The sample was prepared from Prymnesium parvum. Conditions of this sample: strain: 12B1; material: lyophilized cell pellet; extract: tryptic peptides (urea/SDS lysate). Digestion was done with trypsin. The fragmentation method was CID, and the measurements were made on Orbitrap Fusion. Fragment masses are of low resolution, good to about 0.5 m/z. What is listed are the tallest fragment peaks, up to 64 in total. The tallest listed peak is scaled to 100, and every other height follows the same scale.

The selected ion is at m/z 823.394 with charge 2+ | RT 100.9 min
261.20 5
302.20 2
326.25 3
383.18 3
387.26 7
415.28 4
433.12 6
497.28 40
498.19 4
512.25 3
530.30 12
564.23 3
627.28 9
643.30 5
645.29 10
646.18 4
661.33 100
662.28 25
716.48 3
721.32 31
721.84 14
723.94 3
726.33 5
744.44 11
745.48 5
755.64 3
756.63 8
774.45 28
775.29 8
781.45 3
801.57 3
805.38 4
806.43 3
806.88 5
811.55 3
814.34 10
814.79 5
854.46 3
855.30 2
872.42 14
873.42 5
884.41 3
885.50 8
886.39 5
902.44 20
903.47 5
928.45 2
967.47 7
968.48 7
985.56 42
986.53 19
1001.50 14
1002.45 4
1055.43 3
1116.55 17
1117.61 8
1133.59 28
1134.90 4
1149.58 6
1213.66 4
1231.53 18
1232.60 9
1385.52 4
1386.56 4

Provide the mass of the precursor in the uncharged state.
Multiplying (m/z − 1.00728) by 2 gives a neutral mass of 1644.773 Da.

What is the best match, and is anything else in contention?
FGPLDDVQLPMGDGGK
Reliability: 99%
Could also be: none in contention

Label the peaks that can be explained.
261.20 is y3 | 302.20 is b3 | 387.26 is a4 | 415.28 is b4 | 433.12 is y5 | 512.25 is b5-H2O | 530.30 is b5 | 564.23 is y6 | 627.28 is b6-H2O | 643.30 is y7-H2O | 645.29 is b6 | 646.18 is b6 isotope | 661.33 is y7 | 662.28 is y7 isotope | 716.48 is a7 | 721.32 is y14 2+ | 726.33 is b7-H2O | 744.44 is b7 | 745.48 is b7 isotope | 774.45 is y8 | 775.29 is y8 isotope | 814.34 is parent-H2O 2+ | 854.46 is b8-H2O | 872.42 is b8 | 873.42 is b8 isotope | 884.41 is y9-H2O | 885.50 is y9-NH3 | 886.39 is y9-NH3 isotope | 902.44 is y9 | 903.47 is y9 isotope | 967.47 is b9-H2O | 985.56 is b9 | 986.53 is b9 isotope | 1001.50 is y10 | 1002.45 is y10 isotope | 1116.55 is y11 | 1117.61 is y11 isotope | 1231.53 is y12 | 1232.60 is y12 isotope | 1385.52 is b13 | 1386.56 is b13 isotope

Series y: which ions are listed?
y3, y5, y6, y7, y8, y9, y10, y11, y12 and y14.

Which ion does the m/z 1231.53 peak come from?
That's y12 at m/z 1231.53, in other words the last 12 residues (DDVQLPMGDGGK), charge 1+.

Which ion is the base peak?
The identity of the m/z 661.33 peak is y7: the last 7 residues (PMGDGGK), charge 1+.